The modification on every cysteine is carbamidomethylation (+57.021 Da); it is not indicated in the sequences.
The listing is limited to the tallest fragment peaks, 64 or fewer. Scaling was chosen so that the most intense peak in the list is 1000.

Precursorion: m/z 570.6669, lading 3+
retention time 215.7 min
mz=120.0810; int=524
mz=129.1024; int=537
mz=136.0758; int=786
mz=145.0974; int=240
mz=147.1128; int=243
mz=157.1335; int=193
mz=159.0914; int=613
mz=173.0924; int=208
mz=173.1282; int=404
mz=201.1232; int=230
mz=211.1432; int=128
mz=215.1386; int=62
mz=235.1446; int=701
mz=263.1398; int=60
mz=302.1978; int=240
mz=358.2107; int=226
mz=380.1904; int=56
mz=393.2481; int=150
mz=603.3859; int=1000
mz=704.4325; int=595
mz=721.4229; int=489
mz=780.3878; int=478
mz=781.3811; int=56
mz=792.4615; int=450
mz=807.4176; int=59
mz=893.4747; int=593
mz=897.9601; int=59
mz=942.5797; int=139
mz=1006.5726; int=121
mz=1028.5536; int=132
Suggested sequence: ATLEHLDLLTPLFVK (prob. 0.50) or ATLEHLDLITPLFVK (prob. 0.50)
Observed mass: 1708.979 Da
Fragment annotation, taking the likeliest candidate: 603.3859: y5 | 704.4325: y6 | 893.4747: b8 | 129.1024: y1-H2O | 120.0810: F immonium | 780.3878: b7 | 147.1128: y1 | 145.0974: a2 | 302.1978: y5(2+) | 358.2107: internal PLF | 173.0924: b2 | 393.2481: y3 | 211.1432: internal PL | 215.1386: internal TL | 380.1904: internal LEH

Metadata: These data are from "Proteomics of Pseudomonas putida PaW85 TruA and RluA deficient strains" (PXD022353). This sample is of Pseudomonas putida KT2440 origin. The sample: strain: PaW85 (KT2440 isogenic); material: whole cells; genotype: truA deletion; medium: M9 glucose + casamino acids; time: mid-log phase. Digested with trypsin. The instrument was LTQ Orbitrap XL.